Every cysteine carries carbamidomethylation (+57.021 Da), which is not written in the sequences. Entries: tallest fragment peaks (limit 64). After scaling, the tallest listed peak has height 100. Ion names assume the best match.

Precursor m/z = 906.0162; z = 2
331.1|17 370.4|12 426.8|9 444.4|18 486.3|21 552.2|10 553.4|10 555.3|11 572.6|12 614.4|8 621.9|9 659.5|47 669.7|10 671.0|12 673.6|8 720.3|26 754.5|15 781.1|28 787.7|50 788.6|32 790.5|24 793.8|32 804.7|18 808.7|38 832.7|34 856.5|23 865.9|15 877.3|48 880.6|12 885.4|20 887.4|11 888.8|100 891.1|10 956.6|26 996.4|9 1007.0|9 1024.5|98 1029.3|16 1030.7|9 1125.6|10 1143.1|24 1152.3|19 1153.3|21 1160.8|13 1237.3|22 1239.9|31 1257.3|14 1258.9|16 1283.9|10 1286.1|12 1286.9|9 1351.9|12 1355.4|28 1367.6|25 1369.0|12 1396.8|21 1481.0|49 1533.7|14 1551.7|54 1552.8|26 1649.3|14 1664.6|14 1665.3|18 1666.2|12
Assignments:
- b9+, 1024.5
- b14+, 1551.7
- y7+, 787.7
- b13+, 1481.0
- y6+, 659.5
- y7+ iso1, 788.6
- b11+, 1239.9
- b14+ iso1, 1552.8
- y4+, 444.4
- y3+, 331.1
- a7+, 754.5
- y5+, 572.6
Call: NVQALE[Methyl]IELQSQLALK, 0.85; or none of these, 0.15
Chemical formula: C80H139N21O26 | Mass error: -1.2 ppm | Matched intensity: 32%

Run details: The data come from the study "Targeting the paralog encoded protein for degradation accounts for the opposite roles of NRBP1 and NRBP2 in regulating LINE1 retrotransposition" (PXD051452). Organism(s): Homo sapiens. Recorded for this sample: strain: MCF-7; material: cells; extract: immunoprecipitate, in-gel trypsin digest. Enzyme: trypsin. The fragment scans are low resolution (about ±0.5 m/z).